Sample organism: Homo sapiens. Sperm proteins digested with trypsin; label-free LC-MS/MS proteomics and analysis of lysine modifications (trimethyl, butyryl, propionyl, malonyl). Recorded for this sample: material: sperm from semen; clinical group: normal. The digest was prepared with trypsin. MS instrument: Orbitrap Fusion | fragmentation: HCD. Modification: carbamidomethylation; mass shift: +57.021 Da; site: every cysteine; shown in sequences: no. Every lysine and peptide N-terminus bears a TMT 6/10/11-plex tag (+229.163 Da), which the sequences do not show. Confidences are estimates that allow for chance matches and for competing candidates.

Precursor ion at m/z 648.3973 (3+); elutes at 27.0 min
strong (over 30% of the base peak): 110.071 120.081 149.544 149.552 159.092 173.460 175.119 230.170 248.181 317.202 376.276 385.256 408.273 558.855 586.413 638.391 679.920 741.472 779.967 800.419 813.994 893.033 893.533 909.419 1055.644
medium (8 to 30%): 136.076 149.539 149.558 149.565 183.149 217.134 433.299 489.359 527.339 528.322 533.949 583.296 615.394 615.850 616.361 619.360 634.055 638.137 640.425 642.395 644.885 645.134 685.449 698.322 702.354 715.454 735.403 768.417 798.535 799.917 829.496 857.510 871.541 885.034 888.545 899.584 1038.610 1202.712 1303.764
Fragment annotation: y1 175.119, y3 385.256, y7 1055.644, y7²⁺ 528.322, y8 1202.712, y9 1303.764, y12²⁺ 813.994, b1 317.202, b3 527.339, b4 640.425, b5 741.472, b6 888.545, b10²⁺ 779.967, b12²⁺ 885.034, y7-NH3 1038.610, parent-H2O³⁺ 642.395, imm. F 120.081, intact tag 230.170
Top hit: SPLLTFPSKEPLR
Match confidence: 0.99
Mods: only the fixed ones; Calculated monoisotopic mass: 1942.1657 Da; Error: +2.2 ppm; Matched intensity: 34%; Cleavages seen: 7 of 12; Source protein: Phosphatidylinositol 4-kinase alpha (PI4KA, P42356); Residues: 830-842; Neutral mass: 1942.170 Da